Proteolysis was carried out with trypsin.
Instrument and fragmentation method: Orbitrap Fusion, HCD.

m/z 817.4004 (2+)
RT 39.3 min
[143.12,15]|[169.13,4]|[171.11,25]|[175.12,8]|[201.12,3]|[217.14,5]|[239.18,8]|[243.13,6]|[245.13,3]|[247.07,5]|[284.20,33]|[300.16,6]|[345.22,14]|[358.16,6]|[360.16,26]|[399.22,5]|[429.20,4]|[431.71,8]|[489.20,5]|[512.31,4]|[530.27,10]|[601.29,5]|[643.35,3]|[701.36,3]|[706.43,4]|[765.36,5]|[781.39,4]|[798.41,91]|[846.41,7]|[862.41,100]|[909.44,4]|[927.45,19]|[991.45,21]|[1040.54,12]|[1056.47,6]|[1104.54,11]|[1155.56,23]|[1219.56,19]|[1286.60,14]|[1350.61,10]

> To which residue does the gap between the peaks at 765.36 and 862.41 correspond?
The spacing comes out at 97.05. That corresponds to proline (P), residue mass 97.05.

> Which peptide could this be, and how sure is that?
AVLMDLEPGTM[Oxidation]DAVR [fairly high, 95%]

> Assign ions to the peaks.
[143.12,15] [a2]|[169.13,4] [none]|[171.11,25] [b2]|[175.12,8] [y1]|[201.12,3] [none]|[217.14,5] [internal LM-CO]|[239.18,8] [none]|[243.13,6] [internal LE]|[245.13,3] [internal LM]|[247.07,5] [internal MD]|[284.20,33] [b3]|[300.16,6] [none]|[345.22,14] [y3]|[358.16,6] [internal DLE]|[360.16,26] [internal LMD]|[399.22,5] [none]|[429.20,4] [none]|[431.71,8] [y8++]|[489.20,5] [internal MDLE]|[512.31,4] [none]|[530.27,10] [b5]|[601.29,5] [none]|[643.35,3] [b6]|[701.36,3] [y7-CH4SO]|[706.43,4] [none]|[765.36,5] [y7]|[781.39,4] [none]|[798.41,91] [y8-CH4SO]|[846.41,7] [none]|[862.41,100] [y8]|[909.44,4] [none]|[927.45,19] [y9-CH4SO]|[991.45,21] [y9]|[1040.54,12] [y10-CH4SO]|[1056.47,6] [none]|[1104.54,11] [y10]|[1155.56,23] [y11-CH4SO]|[1219.56,19] [y11]|[1286.60,14] [y12-CH4SO]|[1350.61,10] [y12]

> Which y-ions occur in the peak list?
y1, y3, y7, y8, y9, y10, y11 and y12.

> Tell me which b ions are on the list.
b2, b3, b5 and b6.